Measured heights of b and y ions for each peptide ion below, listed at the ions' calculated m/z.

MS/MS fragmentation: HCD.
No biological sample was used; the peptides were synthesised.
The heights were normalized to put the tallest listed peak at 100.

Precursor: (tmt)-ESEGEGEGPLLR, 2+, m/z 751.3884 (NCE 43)
175.119 100 y1
288.203 7 y2
359.213 38 b1
401.287 3 y3
446.245 20 b2
498.340 12 y4
555.361 58 y5
575.287 22 b3
632.309 21 b4
741.425 20 y7
761.352 26 b5
818.373 28 b6
870.468 3 y8
927.489 14 y9
947.416 21 b7
1004.437 34 b8
1143.564 10 y11
1214.574 3 b10

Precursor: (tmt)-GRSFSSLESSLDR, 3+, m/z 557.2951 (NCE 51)
175.119 100 y1
222.150 19 b2(2+)
265.666 4 b3(2+)
287.192 10 b1
290.146 9 y2
339.200 1 b4(2+)
382.716 4 b5(2+)
403.230 10 y3
443.293 4 b2
482.774 8 b7(2+)
490.262 8 y4
547.296 13 b8(2+)
577.294 24 y5
590.812 2 b9(2+)
706.337 10 y6
764.425 2 b5
819.421 4 y7
851.457 5 b6
906.453 3 y8
993.485 3 y9
1093.584 2 b8

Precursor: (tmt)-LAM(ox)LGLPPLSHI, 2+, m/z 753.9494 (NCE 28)
269.161 44 y2
343.254 7 b1
356.193 23 y3
414.291 6 b2
561.327 4 b3
566.330 9 y5
663.382 64 y6
674.411 10 b4
688.402 12 b11(2+)
731.432 18 b5
833.488 2 y8
844.516 100 b6
941.569 3 b7
946.572 2 y9
1151.706 13 b9
1164.645 2 y11
1238.738 17 b10

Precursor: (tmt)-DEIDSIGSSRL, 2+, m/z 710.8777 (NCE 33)
132.102 1 y1
288.203 1 y2
345.197 17 b1
375.235 2 y3
462.267 2 y4
474.240 18 b2
519.289 7 y5
587.324 8 b3
632.373 4 y6
645.330 34 b10(2+)
702.351 100 b4
719.405 74 y7
789.383 15 b5
834.432 9 y8
902.467 9 b6
947.516 10 y9
959.488 7 b7
1046.520 5 b8
1076.558 10 y10
1133.552 1 b9

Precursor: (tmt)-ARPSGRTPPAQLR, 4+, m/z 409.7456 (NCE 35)
175.119 100 y1
229.158 42 b2(2+)
285.510 26 b6(3+)
288.203 12 y2
292.679 9 y5(2+)
301.207 14 b1
341.206 11 y6(2+)
349.711 8 b5(2+)
416.262 26 y3
427.762 9 b6(2+)
450.260 22 b11(3+)
469.780 94 y8(2+)
487.299 51 y4
487.954 11 b12(3+)
498.291 9 y9(2+)
584.352 85 y5
590.333 33 y11(2+)
681.404 57 y6
782.452 12 y7

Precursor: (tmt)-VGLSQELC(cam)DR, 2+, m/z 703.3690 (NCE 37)
175.119 100 y1
329.239 26 b1
386.260 27 b2
450.177 6 y3
499.344 26 b3
563.261 28 y4
586.376 16 b4
692.303 7 y5
714.435 20 b5
820.362 6 y6
843.477 42 b6
907.394 13 y7
956.561 14 b7
1020.478 8 y8
1077.499 42 y9
1231.619 19 b9

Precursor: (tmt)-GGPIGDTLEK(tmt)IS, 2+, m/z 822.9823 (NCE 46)
287.192 34 b1
344.213 61 b2
441.266 16 b3
554.350 30 b4
576.392 17 y3
611.371 13 b5
705.434 11 y4
713.919 3 b10(2+)
726.398 100 b6
818.518 7 y5
827.446 27 b7
919.566 8 y6
940.530 15 b8
1034.593 1 y7
1069.573 20 b9
1091.615 6 y8